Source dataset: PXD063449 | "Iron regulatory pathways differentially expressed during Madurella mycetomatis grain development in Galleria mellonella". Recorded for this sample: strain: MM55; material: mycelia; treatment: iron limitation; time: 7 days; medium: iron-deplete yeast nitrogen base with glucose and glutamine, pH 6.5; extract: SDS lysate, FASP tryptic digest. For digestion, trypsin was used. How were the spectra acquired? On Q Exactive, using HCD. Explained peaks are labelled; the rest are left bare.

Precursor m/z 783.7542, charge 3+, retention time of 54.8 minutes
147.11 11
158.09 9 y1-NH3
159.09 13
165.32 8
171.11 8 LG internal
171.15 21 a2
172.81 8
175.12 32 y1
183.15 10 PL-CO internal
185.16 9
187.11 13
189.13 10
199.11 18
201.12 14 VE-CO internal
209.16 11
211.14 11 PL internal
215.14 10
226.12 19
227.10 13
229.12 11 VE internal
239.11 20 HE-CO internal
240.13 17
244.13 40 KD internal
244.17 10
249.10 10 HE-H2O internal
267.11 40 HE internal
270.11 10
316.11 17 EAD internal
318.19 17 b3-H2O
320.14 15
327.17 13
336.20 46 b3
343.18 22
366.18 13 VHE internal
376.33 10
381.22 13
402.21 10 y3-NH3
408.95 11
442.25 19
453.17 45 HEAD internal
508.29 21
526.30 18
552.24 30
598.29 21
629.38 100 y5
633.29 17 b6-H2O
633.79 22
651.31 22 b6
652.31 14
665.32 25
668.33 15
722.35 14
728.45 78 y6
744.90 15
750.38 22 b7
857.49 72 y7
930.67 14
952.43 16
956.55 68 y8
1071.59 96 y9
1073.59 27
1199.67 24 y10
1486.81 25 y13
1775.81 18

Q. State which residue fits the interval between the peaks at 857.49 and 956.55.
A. A gap of 99.06 fits valine (V), residue mass 99.07.

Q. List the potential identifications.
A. VVHEADVLGTEKDVEVPLMIR
How sure: 99%